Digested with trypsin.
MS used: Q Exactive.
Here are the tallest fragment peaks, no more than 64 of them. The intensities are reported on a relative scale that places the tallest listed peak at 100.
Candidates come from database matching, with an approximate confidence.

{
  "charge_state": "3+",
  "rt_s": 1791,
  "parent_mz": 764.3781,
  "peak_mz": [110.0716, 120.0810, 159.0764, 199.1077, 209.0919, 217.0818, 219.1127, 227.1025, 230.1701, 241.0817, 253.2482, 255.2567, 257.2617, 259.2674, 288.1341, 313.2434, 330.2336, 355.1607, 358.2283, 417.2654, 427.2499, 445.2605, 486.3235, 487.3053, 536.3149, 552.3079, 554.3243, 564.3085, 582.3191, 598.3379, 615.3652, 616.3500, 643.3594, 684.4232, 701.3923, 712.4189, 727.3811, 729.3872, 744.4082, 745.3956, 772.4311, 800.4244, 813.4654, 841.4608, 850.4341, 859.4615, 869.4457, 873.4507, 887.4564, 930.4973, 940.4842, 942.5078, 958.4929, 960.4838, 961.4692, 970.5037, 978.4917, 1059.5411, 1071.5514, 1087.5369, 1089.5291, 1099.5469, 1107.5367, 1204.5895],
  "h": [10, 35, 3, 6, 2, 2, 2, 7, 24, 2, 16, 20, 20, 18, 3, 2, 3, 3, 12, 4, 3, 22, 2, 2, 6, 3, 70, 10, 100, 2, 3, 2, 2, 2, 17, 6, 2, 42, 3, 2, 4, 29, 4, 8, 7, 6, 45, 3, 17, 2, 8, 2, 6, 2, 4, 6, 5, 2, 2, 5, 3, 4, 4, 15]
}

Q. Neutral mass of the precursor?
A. From (m/z − 1.00728) × 3 we get 2290.112 Da.

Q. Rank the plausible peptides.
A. [+229.1629]-QSHFASAEPEQK[+229.1629]EEES
Confidence: 99%

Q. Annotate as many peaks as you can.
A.
y5 850.4341
y6 978.4917
y7 1107.5367
y8 1204.5895
b1 358.2283
b2 445.2605
b3 582.3191
b4 729.3872
b5 800.4244
b6 887.4564
b7 958.4929
b8 1087.5369
y2-H2O 217.0818
y6-H2O 960.4838
y6-NH3 961.4692
y7-H2O 1089.5291
b2-H2O 427.2499
b3-H2O 564.3085
b6-H2O 869.4457
b7-H2O 940.4842
a1 330.2336
a2 417.2654
a3 554.3243
a4 701.3923
a5 772.4311
a6 859.4615
a7 930.4973
a8 1059.5411
internal AS 159.0764
internal EP-CO 199.1077
internal EP-H2O 209.0919
internal FA 219.1127
internal EP 227.1025
internal PEQ 355.1607
internal QK[+229.1629] 486.3235
internal K[+229.1629]E 487.3053
internal K[+229.1629]EE-H2O 598.3379
internal EQK[+229.1629] 615.3652
internal K[+229.1629]EE 616.3500
internal PEQK[+229.1629] 712.4189
internal EQK[+229.1629]E 744.4082
internal K[+229.1629]EEE 745.3956
internal PEQK[+229.1629]E 841.4608
internal PEQK[+229.1629]EE 970.5037
imm(H) 110.0716
imm(F) 120.0810
tag ion 230.1701

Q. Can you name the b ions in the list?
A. b1, b2, b3, b4, b5, b6, b7 and b8.

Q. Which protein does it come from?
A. Convicilin (CVCA, P13915, Pisum sativum), residues 541 to 556 (other genes whose proteins hold it: 1).

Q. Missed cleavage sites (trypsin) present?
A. Count: 1. Location: after K12.